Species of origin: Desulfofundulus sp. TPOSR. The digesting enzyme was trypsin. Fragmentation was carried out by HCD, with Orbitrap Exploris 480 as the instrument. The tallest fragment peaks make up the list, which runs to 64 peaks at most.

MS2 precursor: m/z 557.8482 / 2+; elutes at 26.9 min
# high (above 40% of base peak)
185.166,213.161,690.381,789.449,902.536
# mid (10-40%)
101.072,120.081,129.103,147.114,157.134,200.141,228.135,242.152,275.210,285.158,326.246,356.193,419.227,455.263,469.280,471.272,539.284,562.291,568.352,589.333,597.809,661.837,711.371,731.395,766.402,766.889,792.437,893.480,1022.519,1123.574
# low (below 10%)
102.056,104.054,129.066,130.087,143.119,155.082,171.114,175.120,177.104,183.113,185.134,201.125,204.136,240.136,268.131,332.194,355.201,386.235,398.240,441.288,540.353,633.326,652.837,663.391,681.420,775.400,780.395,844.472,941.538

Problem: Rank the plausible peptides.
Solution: LVIVTGLSGAGK (99%)

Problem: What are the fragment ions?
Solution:
| m/z | ion |
|---|---|
| 101.072 | internal GA-CO |
| 129.066 | internal GA |
| 129.103 | y1-H2O |
| 130.087 | y1-NH3 |
| 143.119 | internal GL-CO |
| 147.114 | y1 |
| 171.114 | internal GL |
| 183.113 | internal VT-H2O |
| 185.166 | a2 |
| 201.125 | internal VT |
| 204.136 | y2 |
| 213.161 | b2 |
| 326.246 | b3 |
| 332.194 | y4 |
| 419.227 | y5 |
| 589.333 | y7 |
| 690.381 | y8 |
| 789.449 | y9 |
| 902.536 | y10 |
Likely interfering peptide: LAGGVAVIQVGAATETEMKEKK/4 at m/z 558.31, with b3 242.152, y2 275.210, b5 398.240, b6 469.280, b7 568.352, y5 663.391, y6 792.437, y7 893.480, y8 1022.519, y9 1123.574